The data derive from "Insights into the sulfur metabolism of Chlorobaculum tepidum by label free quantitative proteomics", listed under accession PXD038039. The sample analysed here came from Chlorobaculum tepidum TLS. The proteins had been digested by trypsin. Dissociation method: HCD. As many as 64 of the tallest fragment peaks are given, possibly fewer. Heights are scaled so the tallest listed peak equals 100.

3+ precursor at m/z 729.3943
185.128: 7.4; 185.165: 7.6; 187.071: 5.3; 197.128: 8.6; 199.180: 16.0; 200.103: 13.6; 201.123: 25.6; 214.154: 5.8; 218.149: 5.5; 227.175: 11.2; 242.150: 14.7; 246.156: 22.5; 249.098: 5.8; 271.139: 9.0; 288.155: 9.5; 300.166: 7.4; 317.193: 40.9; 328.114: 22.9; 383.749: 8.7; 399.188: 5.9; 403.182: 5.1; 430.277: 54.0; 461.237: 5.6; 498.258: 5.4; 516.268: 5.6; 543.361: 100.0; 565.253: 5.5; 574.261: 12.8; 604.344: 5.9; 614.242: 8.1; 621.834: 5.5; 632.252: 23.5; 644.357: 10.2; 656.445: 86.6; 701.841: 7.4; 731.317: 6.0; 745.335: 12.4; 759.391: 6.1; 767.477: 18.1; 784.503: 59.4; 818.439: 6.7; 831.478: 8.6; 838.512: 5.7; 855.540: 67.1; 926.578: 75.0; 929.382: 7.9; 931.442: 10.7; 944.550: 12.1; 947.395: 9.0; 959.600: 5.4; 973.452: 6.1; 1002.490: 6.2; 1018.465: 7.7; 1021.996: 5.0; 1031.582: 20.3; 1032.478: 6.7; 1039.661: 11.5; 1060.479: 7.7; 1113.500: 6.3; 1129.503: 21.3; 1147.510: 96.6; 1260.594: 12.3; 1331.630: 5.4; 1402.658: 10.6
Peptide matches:
1. SLSDLKDGDSEIAAQILLAAR [99%]
Modifications: none | Molecular formula: C93H160N26O34 | Calculated monoisotopic mass: 2185.1590 Da | Intensity explained: 78% | Backbone bonds with an ion: 17 of 20
Assignments:
185.128: 7.4 (int IA); 185.165: 7.6 (?); 187.071: 5.3 (?); 197.128: 8.6 (?); 199.180: 16.0 (int IL-CO); 200.103: 13.6 (int AQ); 201.123: 25.6 (b2); 214.154: 5.8 (int QI-CO); 218.149: 5.5 (?); 227.175: 11.2 (int IL); 242.150: 14.7 (int QI); 246.156: 22.5 (y2); 249.098: 5.8 (?); 271.139: 9.0 (int AAQ); 288.155: 9.5 (b3); 300.166: 7.4 (y3-NH3); 317.193: 40.9 (y3); 328.114: 22.9 (?); 383.749: 8.7 (?); 399.188: 5.9 (?); 403.182: 5.1 (b4); 430.277: 54.0 (y4); 461.237: 5.6 (?); 498.258: 5.4 (b5-H2O); 516.268: 5.6 (b5); 543.361: 100.0 (y5); 565.253: 5.5 (b11-H2O 2+); 574.261: 12.8 (b11 2+); 604.344: 5.9 (?); 614.242: 8.1 (?); 621.834: 5.5 (?); 632.252: 23.5 (?); 644.357: 10.2 (b6); 656.445: 86.6 (y6); 701.841: 7.4 (b14 2+); 731.317: 6.0 (?); 745.335: 12.4 (?); 759.391: 6.1 (b7); 767.477: 18.1 (y7-NH3); 784.503: 59.4 (y7); 818.439: 6.7 (?); 831.478: 8.6 (?); 838.512: 5.7 (y8-NH3); 855.540: 67.1 (y8); 926.578: 75.0 (y9); 929.382: 7.9 (?); 931.442: 10.7 (b9); 944.550: 12.1 (?); 947.395: 9.0 (?); 959.600: 5.4 (?); 973.452: 6.1 (?); 1002.490: 6.2 (?); 1018.465: 7.7 (b10); 1021.996: 5.0 (?); 1031.582: 20.3 (?); 1032.478: 6.7 (?); 1039.661: 11.5 (y10); 1060.479: 7.7 (?); 1113.500: 6.3 (?); 1129.503: 21.3 (b11-H2O); 1147.510: 96.6 (b11); 1260.594: 12.3 (b12); 1331.630: 5.4 (b13); 1402.658: 10.6 (b14)